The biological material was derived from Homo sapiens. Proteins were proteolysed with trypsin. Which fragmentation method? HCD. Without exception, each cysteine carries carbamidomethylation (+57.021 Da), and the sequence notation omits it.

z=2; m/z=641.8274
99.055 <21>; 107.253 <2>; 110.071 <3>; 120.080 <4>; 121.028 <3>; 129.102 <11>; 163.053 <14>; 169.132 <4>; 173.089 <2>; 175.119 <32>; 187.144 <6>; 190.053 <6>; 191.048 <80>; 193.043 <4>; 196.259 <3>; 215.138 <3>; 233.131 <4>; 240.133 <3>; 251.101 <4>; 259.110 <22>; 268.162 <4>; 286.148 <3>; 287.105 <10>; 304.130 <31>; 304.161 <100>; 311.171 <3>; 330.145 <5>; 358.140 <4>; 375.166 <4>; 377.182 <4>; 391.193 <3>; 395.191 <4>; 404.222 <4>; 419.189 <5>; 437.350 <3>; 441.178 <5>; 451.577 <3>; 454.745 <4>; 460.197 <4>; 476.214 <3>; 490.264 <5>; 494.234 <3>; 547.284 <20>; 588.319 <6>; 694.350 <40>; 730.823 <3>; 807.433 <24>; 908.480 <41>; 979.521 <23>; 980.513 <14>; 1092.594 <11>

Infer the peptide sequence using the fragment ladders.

Since the precursor at m/z 641.8274 has charge 2+, its neutral mass is 1281.640 Da.

The y series goes from the C-terminus, and its starting value is water plus a proton (19.018):
y1 175.119: +156.101 = R
y2 304.161: +129.042 = E
y3 419.189: +115.028 = D
y4 547.284: +128.095 = K
y5 694.350: +147.066 = F
y6 807.433: +113.083 = L/I
y7 908.480: +101.047 = T
y8 979.521: +71.041 = A
y9 1092.594: +113.073 = L/I
From the end of the y ladder to the whole peptide (MH+): 190.05 = M(+15.99) with the terminal +43.01

Reading the b ions from the N-terminus, with a proton (1.007) as the start:
b1 191.048: +190.041 = M(+15.99) with the terminal +43.01
b2 304.130: +113.082 = L/I
b3 375.166: +71.036 = A
b4 476.214: +101.048 = T

We match the spectrum to [+43.0058]-M[+15.9949]LATLFKDER, calculated mass 1281.639 Da. Telling L from I takes more than these masses.

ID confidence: near certain, 99%
Peaks accounted for:
| m/z | ion |
|---|---|
| 120.080 | imm. F |
| 163.053 | a1 |
| 175.119 | y1 |
| 187.144 | int. TL-CO |
| 191.048 | b1 |
| 215.138 | int. TL |
| 240.133 | b2-CH4SO |
| 286.148 | y2-H2O |
| 304.130 | b2 |
| 304.161 | y2 |
| 311.171 | b3-CH4SO |
| 375.166 | b3 |
| 404.222 | y6++ |
| 419.189 | y3 |
| 454.745 | y7++ |
| 476.214 | b4 |
| 490.264 | y8++ |
| 547.284 | y4 |
| 694.350 | y5 |
| 807.433 | y6 |
| 908.480 | y7 |
| 979.521 | y8 |
| 1092.594 | y9 |